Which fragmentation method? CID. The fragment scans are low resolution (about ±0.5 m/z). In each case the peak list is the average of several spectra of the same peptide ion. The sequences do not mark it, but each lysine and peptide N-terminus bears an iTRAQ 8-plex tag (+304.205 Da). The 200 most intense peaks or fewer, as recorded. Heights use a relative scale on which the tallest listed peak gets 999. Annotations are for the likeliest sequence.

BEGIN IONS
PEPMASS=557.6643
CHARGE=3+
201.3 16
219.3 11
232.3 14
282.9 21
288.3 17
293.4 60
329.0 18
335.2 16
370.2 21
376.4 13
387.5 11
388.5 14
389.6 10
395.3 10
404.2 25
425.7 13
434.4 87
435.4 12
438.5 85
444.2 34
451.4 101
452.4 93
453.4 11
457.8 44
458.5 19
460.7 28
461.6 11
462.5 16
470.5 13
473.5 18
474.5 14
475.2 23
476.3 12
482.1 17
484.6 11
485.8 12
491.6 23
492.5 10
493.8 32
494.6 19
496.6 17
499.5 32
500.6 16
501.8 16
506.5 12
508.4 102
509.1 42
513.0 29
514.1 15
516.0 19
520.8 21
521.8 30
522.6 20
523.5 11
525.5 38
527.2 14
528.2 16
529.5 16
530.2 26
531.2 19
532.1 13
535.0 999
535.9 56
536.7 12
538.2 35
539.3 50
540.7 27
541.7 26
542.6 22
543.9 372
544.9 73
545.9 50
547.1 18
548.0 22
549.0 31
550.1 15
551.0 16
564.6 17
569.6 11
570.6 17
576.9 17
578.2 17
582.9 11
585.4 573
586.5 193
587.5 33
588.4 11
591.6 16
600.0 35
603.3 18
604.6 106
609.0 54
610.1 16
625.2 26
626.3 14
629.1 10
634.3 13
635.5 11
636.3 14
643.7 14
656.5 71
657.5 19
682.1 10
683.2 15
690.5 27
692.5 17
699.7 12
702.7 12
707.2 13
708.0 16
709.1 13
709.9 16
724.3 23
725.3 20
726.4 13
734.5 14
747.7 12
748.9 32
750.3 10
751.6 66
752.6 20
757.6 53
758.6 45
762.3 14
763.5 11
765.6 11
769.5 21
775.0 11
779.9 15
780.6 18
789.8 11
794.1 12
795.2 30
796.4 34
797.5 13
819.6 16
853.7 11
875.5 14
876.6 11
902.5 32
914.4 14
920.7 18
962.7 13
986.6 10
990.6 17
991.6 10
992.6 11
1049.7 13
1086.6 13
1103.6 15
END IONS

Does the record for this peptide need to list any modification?
Nope.

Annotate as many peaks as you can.
mz,ion
585.4,y5
293.4,y5²⁺
656.5,y6 +A
757.6,y7 +T
460.7,y8²⁺ +Y
604.6,b3 +VSI
751.6,b4 +F
508.4,b6²⁺ +YT
543.9,b7²⁺ +A
690.5,b10-H2O²⁺
657.5,y6 iso1
752.6,b4 iso1

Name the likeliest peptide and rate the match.
VSIFYTAPTLVR
Confidence: very high, 99%
Lower-ranked matches: none

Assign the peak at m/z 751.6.
What appears at m/z 751.6 is b4, namely the first 4 residues (VSIF), charge 1+.

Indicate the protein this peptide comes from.
Acetyl-coenzyme A synthetase, chloroplastic/glyoxysomal (ACS, B9DGD6), residues 447 to 458.

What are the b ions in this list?
b3, b4, b6 and b7.